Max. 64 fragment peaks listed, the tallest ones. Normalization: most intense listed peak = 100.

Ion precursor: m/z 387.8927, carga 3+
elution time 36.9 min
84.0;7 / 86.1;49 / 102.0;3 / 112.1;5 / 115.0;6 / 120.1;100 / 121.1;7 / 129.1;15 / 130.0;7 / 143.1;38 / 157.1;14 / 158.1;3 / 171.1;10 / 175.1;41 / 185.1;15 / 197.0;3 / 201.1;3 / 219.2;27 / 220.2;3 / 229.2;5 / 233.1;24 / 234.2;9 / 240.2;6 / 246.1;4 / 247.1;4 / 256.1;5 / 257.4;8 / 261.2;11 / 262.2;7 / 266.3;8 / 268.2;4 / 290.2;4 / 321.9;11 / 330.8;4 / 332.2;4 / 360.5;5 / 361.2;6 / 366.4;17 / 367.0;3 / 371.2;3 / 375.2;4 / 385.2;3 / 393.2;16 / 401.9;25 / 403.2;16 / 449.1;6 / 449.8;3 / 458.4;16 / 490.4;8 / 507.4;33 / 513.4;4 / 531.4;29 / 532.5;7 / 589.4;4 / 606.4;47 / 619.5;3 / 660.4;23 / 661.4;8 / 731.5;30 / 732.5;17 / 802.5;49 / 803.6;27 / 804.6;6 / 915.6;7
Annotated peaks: [(86.1, "immonium L/I"), (120.1, "immonium F"), (157.1, "y1-18"), (175.1, "y1"), (219.2, "a2"), (229.2, "b2-18"), (247.1, "b2"), (290.2, "y2"), (321.9, "y5-18^2+"), (330.8, "y5^2+"), (332.2, "a3"), (360.5, "b3"), (366.4, "y6^2+"), (385.2, "y3-18"), (401.9, "y7^2+"), (403.2, "y3"), (458.4, "y8^2+"), (513.4, "y4-18"), (531.4, "y4"), (532.5, "y4 M+1"), (660.4, "y5"), (661.4, "y5 M+1"), (731.5, "y6"), (732.5, "y6 M+1"), (802.5, "y7"), (803.6, "y7 M+1"), (915.6, "y8")]
Top hit: VFLAAEKLDR
How sure: high, 99%
PTMs: none | Elemental formula: C53H88N14O15 | Monoisotopic mass: 1160.6554 Da | Precursor error: +0.8 ppm | Matched intensity: 61% | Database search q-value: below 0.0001 | From protein: Uncharacterized protein (TGME49_314080, A0A125YNQ9) | Protein's organism: Toxoplasma gondii | Precursor neutral mass: 1160.656 Da | Residues the ladder does not order: V1-F2

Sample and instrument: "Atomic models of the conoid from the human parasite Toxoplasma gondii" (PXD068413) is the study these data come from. The material is from Toxoplasma gondii. Peptides were produced with trypsin as the protease. The data come from Orbitrap Eclipse. The fragment scans are low resolution (about ±0.5 m/z).